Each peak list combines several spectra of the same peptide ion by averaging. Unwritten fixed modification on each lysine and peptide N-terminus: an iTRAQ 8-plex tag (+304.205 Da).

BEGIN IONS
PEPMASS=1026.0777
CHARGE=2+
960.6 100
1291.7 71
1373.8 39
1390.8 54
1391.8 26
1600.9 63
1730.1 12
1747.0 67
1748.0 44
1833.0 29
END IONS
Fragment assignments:
| m/z | ion |
|---|---|
| 1291.7 | y9+ |
| 1390.8 | y10+ +V |
| 960.6 | b6+ |
| 1600.9 | b12+ |
| 1373.8 | y10-NH3+ |
| 1391.8 | y10+ M+1 |
Call: EQVVAETPVDEVK (probable)
Mods: only the fixed ones
Elemental formula: C76[13C]14H151N21[15N]2O30
Calculated mass: 2050.1408 Da
Order not fixed by the main ion series: E1-V3, A5-E6, T7-V12

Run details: The sample material stems from Arabidopsis thaliana. Fragmentation by CID. The fragment scans are low resolution (about ±0.5 m/z).